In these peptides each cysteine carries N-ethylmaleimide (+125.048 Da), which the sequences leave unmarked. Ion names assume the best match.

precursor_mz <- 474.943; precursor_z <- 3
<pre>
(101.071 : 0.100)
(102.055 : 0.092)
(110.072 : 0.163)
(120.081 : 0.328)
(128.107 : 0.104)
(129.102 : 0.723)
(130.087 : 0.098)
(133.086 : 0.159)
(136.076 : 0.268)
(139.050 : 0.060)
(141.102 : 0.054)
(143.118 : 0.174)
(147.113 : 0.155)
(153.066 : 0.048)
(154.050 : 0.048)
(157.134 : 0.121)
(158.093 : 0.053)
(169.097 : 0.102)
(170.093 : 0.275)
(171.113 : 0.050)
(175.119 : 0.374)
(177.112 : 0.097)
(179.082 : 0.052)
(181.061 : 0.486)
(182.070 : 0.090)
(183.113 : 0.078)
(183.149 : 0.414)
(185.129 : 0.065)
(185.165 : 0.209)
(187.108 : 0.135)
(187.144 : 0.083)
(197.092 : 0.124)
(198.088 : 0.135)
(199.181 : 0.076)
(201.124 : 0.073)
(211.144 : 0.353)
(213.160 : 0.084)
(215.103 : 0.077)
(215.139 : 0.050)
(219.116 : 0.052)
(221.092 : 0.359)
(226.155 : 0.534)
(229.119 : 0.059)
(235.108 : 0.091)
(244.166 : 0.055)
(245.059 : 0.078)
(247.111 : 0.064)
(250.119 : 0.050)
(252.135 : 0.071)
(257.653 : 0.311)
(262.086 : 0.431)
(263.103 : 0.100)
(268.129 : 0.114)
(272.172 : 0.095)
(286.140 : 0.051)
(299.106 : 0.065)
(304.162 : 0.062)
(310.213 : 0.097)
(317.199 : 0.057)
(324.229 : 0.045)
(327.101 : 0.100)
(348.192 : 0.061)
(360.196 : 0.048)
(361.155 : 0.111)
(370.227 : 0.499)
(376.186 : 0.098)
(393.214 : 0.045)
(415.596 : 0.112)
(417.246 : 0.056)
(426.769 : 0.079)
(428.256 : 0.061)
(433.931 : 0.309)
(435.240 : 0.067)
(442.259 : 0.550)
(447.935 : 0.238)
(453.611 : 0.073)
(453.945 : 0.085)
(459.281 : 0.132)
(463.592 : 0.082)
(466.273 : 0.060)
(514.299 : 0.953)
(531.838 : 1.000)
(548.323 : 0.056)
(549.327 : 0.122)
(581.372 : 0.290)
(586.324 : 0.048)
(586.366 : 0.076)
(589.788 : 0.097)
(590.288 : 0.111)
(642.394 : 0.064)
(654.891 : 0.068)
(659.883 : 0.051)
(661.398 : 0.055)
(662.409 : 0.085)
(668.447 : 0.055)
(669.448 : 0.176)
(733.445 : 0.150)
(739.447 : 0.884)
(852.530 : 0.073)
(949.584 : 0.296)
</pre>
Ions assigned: 531.838 y9(2+); 514.299 y4; 739.447 y6; 370.227 y6(2+); 262.086 b2; 175.119 y1; 257.653 y4(2+); 949.584 y8; 581.372 y10(2+); 198.088 b2-CH4SO; 361.155 b3; 310.213 internal-VLP; 102.055 Imm-E; 453.945 p-CH4SO(3+) isotope; 426.769 y7(2+); 245.059 b2-NH3; 852.530 y7; 453.611 p-CH4SO(3+); 654.891 y11(2+); 642.394 y5; 304.162 y2; 417.246 y3; 158.093 y1-NH3; 360.196 internal-M(+15.99)VL; 324.229 internal-LPL
Suggested sequence: NM(+15.99)VLPLPKPIER
Probability: 99%
PTMs: oxidation on M2; Theoretical neutral mass: 1421.8065 Da; Backbone bonds with an ion: 11 of 11; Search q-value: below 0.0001; Order not fixed by the main ion series: none

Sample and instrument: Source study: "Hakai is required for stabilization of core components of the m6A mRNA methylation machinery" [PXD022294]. The sample analysed here came from Drosophila melanogaster. Conditions of this sample: strain: S2R+; material: cells; genotype: control knockdown (lacZ dsRNA). The protein sample was treated with trypsin for digestion. Measured on Q Exactive Plus (HCD).